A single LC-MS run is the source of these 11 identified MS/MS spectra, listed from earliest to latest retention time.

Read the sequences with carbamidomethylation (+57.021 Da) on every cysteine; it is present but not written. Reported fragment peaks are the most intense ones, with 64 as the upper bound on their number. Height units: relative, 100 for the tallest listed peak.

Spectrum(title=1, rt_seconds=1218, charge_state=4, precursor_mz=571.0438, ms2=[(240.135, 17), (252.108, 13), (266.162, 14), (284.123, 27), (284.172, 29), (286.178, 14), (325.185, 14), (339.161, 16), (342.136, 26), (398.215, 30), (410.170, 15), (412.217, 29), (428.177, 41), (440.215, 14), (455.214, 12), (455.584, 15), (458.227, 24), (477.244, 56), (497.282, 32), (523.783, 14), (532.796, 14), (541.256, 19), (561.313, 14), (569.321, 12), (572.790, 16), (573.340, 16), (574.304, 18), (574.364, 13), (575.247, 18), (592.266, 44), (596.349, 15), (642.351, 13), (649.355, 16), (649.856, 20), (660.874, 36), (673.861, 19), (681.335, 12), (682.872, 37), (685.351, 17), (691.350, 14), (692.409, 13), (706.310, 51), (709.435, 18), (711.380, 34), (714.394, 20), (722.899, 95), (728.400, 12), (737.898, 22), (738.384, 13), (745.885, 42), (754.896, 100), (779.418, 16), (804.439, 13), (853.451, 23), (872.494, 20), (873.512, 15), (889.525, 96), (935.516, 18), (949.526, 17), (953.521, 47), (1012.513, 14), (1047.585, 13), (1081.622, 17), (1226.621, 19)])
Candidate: VQAEKEPIRPTAPGTNDNTSR - 90%
Modifications: none
Chemical formula: C94H157N31O35
Calculated monoisotopic mass: 2280.1458 Da
Peak annotations: {"y4": 477.24, "y5-NH3": 575.25, "y5": 592.27, "b12++": 660.87, "b6": 685.35, "y6": 706.31, "b14++": 737.90, "b15-H2O++": 779.42}
Further peaks fit a co-eluting peptide: VVSGPGEKPM[Oxidation]IVVNHK [z=3] - y2 284.17, b3 286.18, y3 398.22, y4 497.28, y5 596.35, y6 709.44, y8 953.52, y9 1081.62

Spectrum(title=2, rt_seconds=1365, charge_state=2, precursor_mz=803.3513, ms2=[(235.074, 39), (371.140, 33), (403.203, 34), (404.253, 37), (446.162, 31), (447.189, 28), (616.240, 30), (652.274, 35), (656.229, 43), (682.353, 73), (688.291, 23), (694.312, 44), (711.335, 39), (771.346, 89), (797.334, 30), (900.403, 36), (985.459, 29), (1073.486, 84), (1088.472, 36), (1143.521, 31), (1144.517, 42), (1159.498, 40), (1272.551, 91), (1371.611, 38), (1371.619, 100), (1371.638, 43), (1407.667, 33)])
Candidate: SM[Oxidation]VEASTSDYDKEK - 90%
Modifications: oxidation on M2
Chemical formula: C65H104N16O29S
Calculated monoisotopic mass: 1604.6876 Da
Peak annotations: {"b2": 235.07, "y3": 404.25, "internal-M[Oxidation]VEA": 447.19, "y5": 682.35, "y8": 985.46, "y10": 1143.52, "y10 iso1": 1144.52, "y11": 1272.55, "y12": 1371.62}

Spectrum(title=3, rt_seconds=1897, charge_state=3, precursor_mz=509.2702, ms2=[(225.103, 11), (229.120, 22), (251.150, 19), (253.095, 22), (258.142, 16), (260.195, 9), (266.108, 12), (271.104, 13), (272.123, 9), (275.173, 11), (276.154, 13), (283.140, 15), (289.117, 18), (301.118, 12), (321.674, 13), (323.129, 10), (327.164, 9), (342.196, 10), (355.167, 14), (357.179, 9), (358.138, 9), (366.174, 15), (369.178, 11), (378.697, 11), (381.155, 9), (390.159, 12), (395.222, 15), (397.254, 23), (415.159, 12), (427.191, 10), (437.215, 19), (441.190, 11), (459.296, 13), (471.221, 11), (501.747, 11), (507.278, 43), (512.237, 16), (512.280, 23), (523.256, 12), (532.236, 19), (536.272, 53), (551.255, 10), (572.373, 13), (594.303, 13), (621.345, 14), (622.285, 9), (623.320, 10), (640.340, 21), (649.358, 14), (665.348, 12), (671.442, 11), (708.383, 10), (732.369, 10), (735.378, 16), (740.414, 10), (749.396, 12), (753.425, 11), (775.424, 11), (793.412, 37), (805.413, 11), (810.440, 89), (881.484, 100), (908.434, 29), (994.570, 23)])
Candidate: VGSSNSLAGLQDHLK - 99%
Modifications: none
Chemical formula: C64H108N20O23
Calculated monoisotopic mass: 1524.7896 Da
Peak annotations: {"y2": 260.20, "internal-LQD": 357.18, "internal-DHL": 366.17, "y3": 397.25, "b5-H2O": 427.19, "y4": 512.28, "b6": 532.24, "y5-NH3": 623.32, "y5": 640.34, "y6": 753.43, "y7-NH3": 793.41, "y7": 810.44, "y8": 881.48, "y9": 994.57}

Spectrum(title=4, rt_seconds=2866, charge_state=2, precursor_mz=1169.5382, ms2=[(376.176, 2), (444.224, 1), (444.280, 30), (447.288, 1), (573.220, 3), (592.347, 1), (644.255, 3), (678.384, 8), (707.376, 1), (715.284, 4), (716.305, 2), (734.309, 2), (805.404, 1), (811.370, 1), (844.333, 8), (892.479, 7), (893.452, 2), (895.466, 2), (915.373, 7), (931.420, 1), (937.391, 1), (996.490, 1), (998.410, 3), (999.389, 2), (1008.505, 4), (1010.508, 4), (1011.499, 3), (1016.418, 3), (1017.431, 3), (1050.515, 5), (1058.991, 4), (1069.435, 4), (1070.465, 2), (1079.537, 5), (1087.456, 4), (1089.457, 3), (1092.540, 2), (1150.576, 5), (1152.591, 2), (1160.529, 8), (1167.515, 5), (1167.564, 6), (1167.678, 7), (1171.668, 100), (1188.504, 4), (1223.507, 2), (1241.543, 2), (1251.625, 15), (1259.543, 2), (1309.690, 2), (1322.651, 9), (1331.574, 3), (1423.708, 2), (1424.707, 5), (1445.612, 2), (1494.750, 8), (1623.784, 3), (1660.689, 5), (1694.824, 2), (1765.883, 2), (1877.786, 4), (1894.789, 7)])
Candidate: ADEEQAAEATATAADSQSFPSLK - 99%
Modifications: none
Chemical formula: C97H152N26O41
Calculated monoisotopic mass: 2337.0608 Da
Peak annotations: {"y4": 444.28, "b5": 573.22, "b6": 644.26, "y6": 678.38, "b7": 715.28, "b8": 844.33, "b9": 915.37, "b10-H2O": 998.41, "b10-NH3": 999.39, "y9": 1008.51, "b10": 1016.42, "b11-H2O": 1069.44, "y10": 1079.54, "b11": 1087.46, "y11": 1150.58, "parent-H2O++": 1160.53, "b12": 1188.50, "b13-H2O": 1241.54, "y12": 1251.63, "b13": 1259.54, "y13": 1322.65, "y14": 1423.71, "b15": 1445.61, "y15": 1494.75, "y16": 1623.78, "b17": 1660.69, "y17": 1694.82, "y18": 1765.88, "b19-NH3": 1877.79, "b19": 1894.79}

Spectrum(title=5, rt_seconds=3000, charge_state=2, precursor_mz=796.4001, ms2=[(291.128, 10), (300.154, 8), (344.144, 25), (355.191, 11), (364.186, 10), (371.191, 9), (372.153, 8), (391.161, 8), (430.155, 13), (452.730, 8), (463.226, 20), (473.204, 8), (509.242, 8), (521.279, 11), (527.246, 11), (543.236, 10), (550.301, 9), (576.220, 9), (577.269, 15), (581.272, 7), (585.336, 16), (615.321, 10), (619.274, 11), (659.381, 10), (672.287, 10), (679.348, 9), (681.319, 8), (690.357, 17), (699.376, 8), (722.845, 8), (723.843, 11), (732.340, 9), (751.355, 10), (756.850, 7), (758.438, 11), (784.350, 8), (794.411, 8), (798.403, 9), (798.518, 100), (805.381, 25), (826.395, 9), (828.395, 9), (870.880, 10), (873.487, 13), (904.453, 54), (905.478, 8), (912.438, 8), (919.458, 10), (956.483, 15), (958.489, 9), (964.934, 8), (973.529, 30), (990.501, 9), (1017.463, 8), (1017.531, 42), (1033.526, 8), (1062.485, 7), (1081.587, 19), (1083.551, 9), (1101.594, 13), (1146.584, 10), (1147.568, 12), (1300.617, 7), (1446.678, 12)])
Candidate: LDDFQSQLQELQK - 90%
Modifications: none
Chemical formula: C69H110N18O25
Calculated monoisotopic mass: 1590.7890 Da
Peak annotations: {"b3": 344.14, "b4-H2O": 473.20, "b5": 619.27, "y6": 758.44, "y8": 973.53, "y9": 1101.59}

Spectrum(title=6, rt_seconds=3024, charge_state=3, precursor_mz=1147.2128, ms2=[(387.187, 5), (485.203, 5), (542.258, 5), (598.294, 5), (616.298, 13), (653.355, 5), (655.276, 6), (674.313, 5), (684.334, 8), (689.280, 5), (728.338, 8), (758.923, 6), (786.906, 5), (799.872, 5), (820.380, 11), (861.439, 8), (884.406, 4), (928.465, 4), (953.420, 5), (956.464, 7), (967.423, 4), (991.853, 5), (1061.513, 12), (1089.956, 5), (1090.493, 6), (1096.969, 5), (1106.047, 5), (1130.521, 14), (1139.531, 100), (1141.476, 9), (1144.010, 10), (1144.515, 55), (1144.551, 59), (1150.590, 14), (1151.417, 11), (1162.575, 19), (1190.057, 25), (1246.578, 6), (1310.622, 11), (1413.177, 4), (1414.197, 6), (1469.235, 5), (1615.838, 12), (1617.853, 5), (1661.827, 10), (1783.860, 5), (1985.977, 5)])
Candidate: DGSGSVLGFQLTPPGDQQTVSTSTGEITHHEEK - 90%
Modifications: none
Chemical formula: C145H227N41O56
Calculated monoisotopic mass: 3438.6175 Da
Peak annotations: {"y3-H2O": 387.19, "b6-H2O": 485.20, "y4": 542.26, "b7-H2O": 598.29, "b7": 616.30, "y13++": 728.34, "b9": 820.38, "y17++": 956.46, "b11": 1061.51, "y21-H2O++": 1130.52, "y21++": 1139.53, "b12-H2O": 1144.55, "b12": 1162.58, "y22++": 1190.06, "y23++": 1246.58, "y24++": 1310.62, "y27++": 1469.24, "y16": 1783.86}

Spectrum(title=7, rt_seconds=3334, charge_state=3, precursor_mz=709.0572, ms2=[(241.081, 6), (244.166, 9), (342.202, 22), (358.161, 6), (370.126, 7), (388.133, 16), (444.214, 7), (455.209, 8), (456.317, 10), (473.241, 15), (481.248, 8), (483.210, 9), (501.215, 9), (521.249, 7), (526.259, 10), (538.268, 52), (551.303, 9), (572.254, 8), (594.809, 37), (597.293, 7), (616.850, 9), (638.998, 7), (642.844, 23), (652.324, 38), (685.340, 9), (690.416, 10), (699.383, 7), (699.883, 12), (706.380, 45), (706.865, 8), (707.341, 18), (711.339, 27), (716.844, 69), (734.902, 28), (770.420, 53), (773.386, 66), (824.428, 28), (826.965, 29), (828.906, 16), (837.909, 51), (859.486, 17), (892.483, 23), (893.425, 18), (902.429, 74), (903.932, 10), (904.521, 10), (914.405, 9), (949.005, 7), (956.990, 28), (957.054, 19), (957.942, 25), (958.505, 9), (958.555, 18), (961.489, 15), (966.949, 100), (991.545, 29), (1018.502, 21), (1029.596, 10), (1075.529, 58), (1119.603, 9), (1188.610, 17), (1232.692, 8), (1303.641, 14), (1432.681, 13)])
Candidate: LVEMIAALPDSERETLLPK - 90%
Modifications: none
Chemical formula: C94H161N23O30S
Calculated monoisotopic mass: 2124.1500 Da
Peak annotations: {"y2": 244.17, "b3": 342.20, "b4": 473.24, "y11++": 642.84, "y12++": 699.38, "y12++ iso1": 699.88, "y13++": 734.90, "y14++": 770.42, "y15++": 826.97, "y16++": 892.48}

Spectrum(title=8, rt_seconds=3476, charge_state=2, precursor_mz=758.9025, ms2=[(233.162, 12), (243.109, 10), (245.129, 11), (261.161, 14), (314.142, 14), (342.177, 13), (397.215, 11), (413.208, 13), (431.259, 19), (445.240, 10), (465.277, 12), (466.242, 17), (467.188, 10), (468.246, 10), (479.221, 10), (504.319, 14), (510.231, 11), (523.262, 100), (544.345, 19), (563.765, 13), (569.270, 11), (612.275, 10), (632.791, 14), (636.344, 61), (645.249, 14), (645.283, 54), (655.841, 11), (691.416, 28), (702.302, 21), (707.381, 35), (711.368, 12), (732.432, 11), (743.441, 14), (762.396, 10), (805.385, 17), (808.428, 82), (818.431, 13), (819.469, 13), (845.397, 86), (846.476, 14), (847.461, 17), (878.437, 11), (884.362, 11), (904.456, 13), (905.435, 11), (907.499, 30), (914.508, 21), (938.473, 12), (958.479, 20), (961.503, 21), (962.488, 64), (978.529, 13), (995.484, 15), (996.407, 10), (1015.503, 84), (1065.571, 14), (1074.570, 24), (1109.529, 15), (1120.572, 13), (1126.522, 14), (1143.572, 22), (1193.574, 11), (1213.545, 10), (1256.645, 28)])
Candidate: FILQGISLPEEDR - 99%
Modifications: none
Chemical formula: C68H109N17O22
Calculated monoisotopic mass: 1515.7933 Da
Peak annotations: {"a2": 233.16, "b2": 261.16, "y5": 645.28, "y7": 845.40, "y8": 958.48, "y9": 1015.50, "y10": 1143.57, "y11": 1256.65}

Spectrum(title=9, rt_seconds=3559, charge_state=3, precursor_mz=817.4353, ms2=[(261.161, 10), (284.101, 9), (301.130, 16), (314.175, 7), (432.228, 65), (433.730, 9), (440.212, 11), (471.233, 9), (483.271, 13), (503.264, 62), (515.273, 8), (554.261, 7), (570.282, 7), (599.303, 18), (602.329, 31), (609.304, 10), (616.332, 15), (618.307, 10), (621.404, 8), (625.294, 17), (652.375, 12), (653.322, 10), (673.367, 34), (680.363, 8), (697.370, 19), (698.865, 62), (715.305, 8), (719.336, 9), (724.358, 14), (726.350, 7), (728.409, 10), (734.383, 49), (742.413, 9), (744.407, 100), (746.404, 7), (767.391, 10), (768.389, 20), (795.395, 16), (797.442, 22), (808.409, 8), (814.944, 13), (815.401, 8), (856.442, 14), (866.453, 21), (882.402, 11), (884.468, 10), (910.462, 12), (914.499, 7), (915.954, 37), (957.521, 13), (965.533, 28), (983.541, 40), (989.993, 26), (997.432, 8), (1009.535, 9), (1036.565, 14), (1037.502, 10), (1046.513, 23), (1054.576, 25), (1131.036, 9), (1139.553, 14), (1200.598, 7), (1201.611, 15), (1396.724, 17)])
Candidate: VVDPSSIVSVAPVGGENVAAVAPGMK - 90%
Modifications: none
Chemical formula: C107H180N28O35S
Calculated monoisotopic mass: 2449.2887 Da
Peak annotations: {"y4": 432.23, "internal-PVGGE": 440.21, "y5": 503.26, "y6": 602.33, "y7": 673.37, "b7-H2O": 680.36, "y15++": 698.87, "y16++": 734.38, "y8": 744.41, "b8": 797.44, "b9-H2O": 866.45, "b9": 884.47, "y10": 957.52, "b10-H2O": 965.53, "b10": 983.54, "b11-H2O": 1036.57, "b11": 1054.58, "y13": 1200.60, "y15": 1396.72}

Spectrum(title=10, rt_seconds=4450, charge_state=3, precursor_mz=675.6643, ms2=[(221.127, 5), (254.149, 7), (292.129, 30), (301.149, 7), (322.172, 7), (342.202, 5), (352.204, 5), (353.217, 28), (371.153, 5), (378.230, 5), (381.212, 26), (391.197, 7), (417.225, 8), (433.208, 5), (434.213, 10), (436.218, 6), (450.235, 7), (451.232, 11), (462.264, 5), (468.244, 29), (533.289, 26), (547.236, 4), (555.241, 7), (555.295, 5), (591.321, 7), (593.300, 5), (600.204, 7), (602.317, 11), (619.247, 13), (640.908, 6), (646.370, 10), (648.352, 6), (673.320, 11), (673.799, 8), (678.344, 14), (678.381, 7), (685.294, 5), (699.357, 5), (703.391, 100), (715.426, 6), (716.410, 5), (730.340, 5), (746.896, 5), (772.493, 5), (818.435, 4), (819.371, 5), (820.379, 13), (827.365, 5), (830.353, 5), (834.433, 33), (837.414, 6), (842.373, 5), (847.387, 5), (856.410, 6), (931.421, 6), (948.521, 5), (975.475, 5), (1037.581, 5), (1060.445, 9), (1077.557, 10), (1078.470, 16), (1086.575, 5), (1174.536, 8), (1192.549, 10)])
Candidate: FTSGAENLEELMGIVMQR - 90%
Modifications: none
Chemical formula: C86H141N23O29S2
Calculated monoisotopic mass: 2023.9707 Da
Peak annotations: {"a2": 221.13, "y6++": 352.20, "y3": 434.21, "y4": 533.29, "y5": 646.37, "y6": 703.39, "b8": 820.38, "y7": 834.43, "b9-H2O": 931.42, "b10-H2O": 1060.45, "b10": 1078.47, "b11-NH3": 1174.54}

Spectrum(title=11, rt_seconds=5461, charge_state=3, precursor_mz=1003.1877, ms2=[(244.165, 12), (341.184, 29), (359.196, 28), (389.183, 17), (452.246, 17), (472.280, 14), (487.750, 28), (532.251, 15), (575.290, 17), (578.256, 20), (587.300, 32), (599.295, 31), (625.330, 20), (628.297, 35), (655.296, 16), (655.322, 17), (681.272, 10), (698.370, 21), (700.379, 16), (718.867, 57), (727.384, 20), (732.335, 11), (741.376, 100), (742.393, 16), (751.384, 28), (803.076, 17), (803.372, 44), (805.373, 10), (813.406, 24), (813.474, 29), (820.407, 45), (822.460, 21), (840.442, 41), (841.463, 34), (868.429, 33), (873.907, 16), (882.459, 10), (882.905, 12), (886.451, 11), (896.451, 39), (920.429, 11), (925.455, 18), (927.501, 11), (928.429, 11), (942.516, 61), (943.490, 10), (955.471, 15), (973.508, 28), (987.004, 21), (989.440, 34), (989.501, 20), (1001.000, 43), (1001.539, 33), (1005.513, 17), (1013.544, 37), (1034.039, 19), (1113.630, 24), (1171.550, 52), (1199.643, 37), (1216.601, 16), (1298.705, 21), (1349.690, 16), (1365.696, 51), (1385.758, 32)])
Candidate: VSPSVEVDDPQLVAWSVSVAELLDLDPK - 99%
Modifications: none
Chemical formula: C135H215N31O46
Calculated monoisotopic mass: 3006.5437 Da
Peak annotations: {"y2": 244.17, "y3-H2O": 341.18, "y3": 359.20, "b5-H2O": 452.25, "y4": 472.28, "y5": 587.30, "b6": 599.30, "b7": 698.37, "y6": 700.38, "b8": 813.41, "y7": 813.47, "b9": 928.43, "y8": 942.52, "y9": 1013.54, "y11": 1199.64, "y12": 1298.71, "b13": 1365.70, "y13": 1385.76}

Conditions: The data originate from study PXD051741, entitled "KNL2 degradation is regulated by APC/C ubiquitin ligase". Organism: Arabidopsis thaliana. The peptides result from digestion with trypsin. The mass spectrometer used for acquisition was maXis.